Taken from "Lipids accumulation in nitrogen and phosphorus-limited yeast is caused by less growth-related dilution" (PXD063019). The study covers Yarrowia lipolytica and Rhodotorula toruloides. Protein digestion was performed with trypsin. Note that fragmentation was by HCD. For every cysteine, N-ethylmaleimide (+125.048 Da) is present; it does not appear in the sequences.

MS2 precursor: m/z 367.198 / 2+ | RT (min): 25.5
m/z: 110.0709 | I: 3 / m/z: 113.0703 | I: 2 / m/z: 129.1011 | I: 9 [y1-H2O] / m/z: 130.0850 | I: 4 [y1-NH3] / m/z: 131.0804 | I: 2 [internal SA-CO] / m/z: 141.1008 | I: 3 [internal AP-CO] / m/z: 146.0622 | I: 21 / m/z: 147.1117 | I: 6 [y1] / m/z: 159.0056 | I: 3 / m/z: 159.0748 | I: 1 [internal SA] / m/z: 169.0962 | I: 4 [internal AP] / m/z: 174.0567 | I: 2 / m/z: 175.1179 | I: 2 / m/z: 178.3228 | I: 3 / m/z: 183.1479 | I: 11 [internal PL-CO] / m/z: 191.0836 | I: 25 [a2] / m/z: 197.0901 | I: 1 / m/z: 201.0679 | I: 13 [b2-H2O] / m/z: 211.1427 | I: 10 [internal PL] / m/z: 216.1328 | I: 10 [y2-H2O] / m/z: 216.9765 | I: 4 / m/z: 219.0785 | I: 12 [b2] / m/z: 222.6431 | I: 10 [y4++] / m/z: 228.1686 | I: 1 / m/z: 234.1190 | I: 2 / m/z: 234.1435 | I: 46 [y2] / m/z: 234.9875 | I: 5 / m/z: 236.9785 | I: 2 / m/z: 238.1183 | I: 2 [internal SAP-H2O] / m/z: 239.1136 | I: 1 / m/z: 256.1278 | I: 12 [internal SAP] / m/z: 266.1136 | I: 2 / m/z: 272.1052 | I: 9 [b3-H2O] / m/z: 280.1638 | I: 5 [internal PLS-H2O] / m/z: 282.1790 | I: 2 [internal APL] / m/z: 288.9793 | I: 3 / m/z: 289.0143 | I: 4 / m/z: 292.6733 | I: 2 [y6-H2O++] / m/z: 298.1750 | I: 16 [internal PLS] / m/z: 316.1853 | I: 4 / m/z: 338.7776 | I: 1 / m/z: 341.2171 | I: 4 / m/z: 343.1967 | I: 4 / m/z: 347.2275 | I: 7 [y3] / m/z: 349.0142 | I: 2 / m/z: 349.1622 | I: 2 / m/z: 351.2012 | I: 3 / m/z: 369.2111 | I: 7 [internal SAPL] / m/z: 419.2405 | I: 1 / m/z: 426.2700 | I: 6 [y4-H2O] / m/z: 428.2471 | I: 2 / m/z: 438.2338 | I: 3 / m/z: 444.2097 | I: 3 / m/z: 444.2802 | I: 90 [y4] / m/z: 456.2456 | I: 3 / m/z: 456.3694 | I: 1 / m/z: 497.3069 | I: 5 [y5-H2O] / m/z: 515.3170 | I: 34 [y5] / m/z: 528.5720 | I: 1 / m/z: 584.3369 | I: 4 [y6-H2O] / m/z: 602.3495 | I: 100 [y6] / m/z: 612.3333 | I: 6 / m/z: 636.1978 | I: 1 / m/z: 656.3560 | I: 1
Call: MSAPLSK
Conf.: very high, 99%
PTMs: none
Molecular formula: C31H56N8O10S
Calculated mass: 732.3840 Da
Intensity explained: 82%
Neutral mass: 732.381 Da
Order not shown by the fragments: none